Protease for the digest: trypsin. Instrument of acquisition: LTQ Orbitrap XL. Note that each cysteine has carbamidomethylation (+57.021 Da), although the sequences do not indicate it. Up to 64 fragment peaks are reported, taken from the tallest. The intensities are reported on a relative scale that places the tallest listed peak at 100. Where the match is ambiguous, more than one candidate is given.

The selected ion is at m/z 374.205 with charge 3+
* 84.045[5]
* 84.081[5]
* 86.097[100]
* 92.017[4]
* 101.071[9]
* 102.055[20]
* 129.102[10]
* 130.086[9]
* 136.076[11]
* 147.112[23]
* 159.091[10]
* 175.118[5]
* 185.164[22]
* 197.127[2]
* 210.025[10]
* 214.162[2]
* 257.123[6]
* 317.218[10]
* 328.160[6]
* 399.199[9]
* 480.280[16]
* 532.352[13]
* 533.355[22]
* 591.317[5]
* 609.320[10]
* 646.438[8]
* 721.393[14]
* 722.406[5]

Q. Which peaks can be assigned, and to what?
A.
147.112 → y1 +K
317.218 → y3 +GL
480.280 → y4 +Y
609.320 → y5 +E
722.406 → y6 +L
257.123 → b3 +AGQ
328.160 → b4 +A
399.199 → b5 +A
129.102 → y1-H2O
130.086 → y1-NH3
591.317 → y5-H2O
101.071 → a2
84.045 → immonium E-H2O
84.081 → immonium K-NH3
86.097 → immonium L/I
102.055 → immonium E
136.076 → immonium Y

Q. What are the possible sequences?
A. AGQAALEYGLK, 0.99

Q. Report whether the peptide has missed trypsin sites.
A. The peptide contains none.